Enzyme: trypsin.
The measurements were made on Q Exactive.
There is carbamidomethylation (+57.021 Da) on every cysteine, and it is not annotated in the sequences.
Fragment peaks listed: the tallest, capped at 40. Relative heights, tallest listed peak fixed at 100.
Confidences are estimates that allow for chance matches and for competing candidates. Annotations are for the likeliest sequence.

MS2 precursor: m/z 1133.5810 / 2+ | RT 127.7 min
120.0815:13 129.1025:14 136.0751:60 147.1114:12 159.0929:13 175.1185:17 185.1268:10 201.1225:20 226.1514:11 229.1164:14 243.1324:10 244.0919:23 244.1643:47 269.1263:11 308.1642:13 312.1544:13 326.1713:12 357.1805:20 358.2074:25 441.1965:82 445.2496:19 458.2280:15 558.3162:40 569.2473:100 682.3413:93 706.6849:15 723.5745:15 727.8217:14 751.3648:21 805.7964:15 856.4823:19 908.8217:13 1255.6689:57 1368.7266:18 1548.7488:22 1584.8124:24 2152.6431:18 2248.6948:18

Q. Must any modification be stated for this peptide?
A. Yes: cyclisation to pyroglutamate on the N-terminus.

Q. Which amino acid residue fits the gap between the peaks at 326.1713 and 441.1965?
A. The gap amounts to 115.0252; the matching residue is aspartate (D) at residue mass 115.0269.

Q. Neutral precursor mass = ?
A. 2265.147 Da. Working: subtract the proton mass 1.00728 from the m/z, then multiply by 2.

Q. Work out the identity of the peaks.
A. y1-H2O = 129.10; y1 = 147.11; int. LS = 201.12; y2-H2O = 226.15; int. LD = 229.12; int. EI = 243.13; int. DQ = 244.09; y2 = 244.16; b3-H2O = 308.16; b3 = 326.17; y3 = 358.21; b4 = 441.20; y5 = 558.32; b5 = 569.25; b6 = 682.34; b7-H2O = 751.36; y8 = 856.48; y12 = 1255.67; y13 = 1368.73; y15 = 1584.81

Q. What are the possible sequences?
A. [-17.0265]-QTLDQLSEIGQDVGQLLSNPK, probability 99%

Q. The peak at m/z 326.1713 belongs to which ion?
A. It is b3 at m/z 326.1713: the first 3 residues (QTL), charge 1+.

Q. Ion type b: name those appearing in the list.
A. b3, b4, b5 and b6.

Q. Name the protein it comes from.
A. Utrophin (Utrn, G3V7L1), residues 585 to 605.

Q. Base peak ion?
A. The peak at m/z 569.2473 belongs to b5, i.e. the first 5 residues (QTLDQ), charge 1+.